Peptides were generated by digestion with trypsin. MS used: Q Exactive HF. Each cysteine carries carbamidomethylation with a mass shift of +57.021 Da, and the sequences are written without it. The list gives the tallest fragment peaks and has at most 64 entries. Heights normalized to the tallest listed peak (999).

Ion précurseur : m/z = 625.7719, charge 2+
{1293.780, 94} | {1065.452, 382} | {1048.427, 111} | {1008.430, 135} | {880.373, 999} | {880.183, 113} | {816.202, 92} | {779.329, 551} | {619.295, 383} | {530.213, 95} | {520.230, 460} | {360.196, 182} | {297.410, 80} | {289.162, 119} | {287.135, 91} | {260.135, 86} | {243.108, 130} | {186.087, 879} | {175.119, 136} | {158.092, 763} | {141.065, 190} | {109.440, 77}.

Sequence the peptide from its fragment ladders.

The precursor is at m/z 625.7719, its charge is 2+, and its neutral mass is 1249.529 Da.

y ladder as read from the C-terminus, with water plus a proton (19.018) as the base:
y1 175.119: +156.101 = R
y2 289.162: +114.043 = N
y3 360.196: +71.034 = A
y4 520.230: +160.034 = C(+57.02)
y5 619.295: +99.065 = V
y6 779.329: +160.034 = C(+57.02)
y7 880.373: +101.044 = T
y8 1008.430: +128.057 = Q
y9 1065.452: +57.022 = G
MH+ exceeds the last y ion by 185.08, corresponding to a gap that may be A + N, or G + Q (this step gives no order)

Start at 1.007 (a proton) and follow the b series from the N-terminus:
b2 186.087: +185.080 = a gap that may be A + N, or G + Q (this step gives no order)
b3 243.108: +57.021 = G

These singly charged ions give only part of the sequence: [185.080]GQTCVCANR.

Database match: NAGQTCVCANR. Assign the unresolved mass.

Gap 185.080 -> NA (185.080)
Total: 1249.529 Da calculated, 1249.529 Da from the precursor.

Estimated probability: 99%
Explained peaks:
- 880.37: y7
- 186.09: b2
- 158.09: a2
- 779.33: y6
- 520.23: y4
- 619.30: y5
- 1065.45: y9
- 360.20: y3
- 175.12: y1
- 1008.43: y8
- 243.11: b3
- 289.16: y2
- 1048.43: y9-NH3
- 287.14: internal GQT